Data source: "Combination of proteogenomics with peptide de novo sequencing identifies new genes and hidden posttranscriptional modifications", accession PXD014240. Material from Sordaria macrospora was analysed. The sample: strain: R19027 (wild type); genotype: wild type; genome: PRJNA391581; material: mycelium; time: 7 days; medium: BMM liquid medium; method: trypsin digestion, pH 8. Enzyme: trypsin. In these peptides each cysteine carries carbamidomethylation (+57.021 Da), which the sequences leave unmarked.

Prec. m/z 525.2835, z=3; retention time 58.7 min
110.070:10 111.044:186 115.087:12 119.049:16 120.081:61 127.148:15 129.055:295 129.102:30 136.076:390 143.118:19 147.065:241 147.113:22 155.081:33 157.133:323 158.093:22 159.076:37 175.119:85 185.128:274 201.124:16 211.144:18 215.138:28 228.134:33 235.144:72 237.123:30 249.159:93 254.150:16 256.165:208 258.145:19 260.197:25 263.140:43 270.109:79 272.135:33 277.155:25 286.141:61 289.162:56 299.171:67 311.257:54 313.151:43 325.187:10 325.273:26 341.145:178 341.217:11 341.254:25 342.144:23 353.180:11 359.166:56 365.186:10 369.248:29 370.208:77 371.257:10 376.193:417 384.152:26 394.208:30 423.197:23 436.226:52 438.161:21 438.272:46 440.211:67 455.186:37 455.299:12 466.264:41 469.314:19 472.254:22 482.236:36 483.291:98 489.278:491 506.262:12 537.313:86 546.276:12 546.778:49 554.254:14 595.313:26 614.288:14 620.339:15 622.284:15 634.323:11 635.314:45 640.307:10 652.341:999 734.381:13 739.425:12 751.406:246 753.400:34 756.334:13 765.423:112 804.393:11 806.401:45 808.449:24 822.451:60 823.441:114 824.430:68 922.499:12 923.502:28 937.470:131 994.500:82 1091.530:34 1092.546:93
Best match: ALALNPGN[Deamidated]AVYLSNR
Probability: 98%
Calculated mass: 1572.8260 Da
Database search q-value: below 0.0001
Source protein: SGTA homodimerisation domain-containing protein (SMACR_03770, A0A8S8ZHQ7)
Position in protein: 177-191
Protein's organism: Sordaria macrospora
Neutral mass: 1572.829 Da
Matched peaks:
m/z 652.34: y5
m/z 489.28: y4
m/z 376.19: y3
m/z 136.08: imm. Y
m/z 157.13: a2
m/z 185.13: b2
m/z 751.41: y6
m/z 256.17: b3
m/z 341.15: internal-PGN[Deamidated]A
m/z 937.47: y8
m/z 823.44: b9
m/z 483.29: b5
m/z 249.16: internal-YL-CO
m/z 175.12: y1
m/z 994.50: y9
m/z 270.11: internal-PGN[Deamidated]
m/z 235.14: internal-VY-CO
m/z 299.17: internal-ALN
m/z 440.21: internal-PGN[Deamidated]AV
m/z 286.14: internal-N[Deamidated]AV
m/z 822.45: y7
m/z 289.16: y2
m/z 359.17: y3-NH3
m/z 635.31: y5-NH3
m/z 806.40: b9-NH3
m/z 263.14: internal-VY
m/z 466.26: b5-NH3
m/z 1091.53: y10
m/z 272.14: y2-NH3
m/z 155.08: internal-PG
m/z 228.13: internal-LN
m/z 369.25: b4
m/z 384.15: internal-NPGN[Deamidated]
m/z 277.16: internal-YL
m/z 341.25: a4
m/z 472.25: y4-NH3
m/z 158.09: y1-NH3
m/z 201.12: internal-LS
m/z 620.34: b7-NH3
m/z 734.38: b8-H2O
m/z 546.28: y10 2+
m/z 455.30: a5
m/z 922.50: b10
m/z 634.32: y5-H2O
m/z 325.19: internal-LNP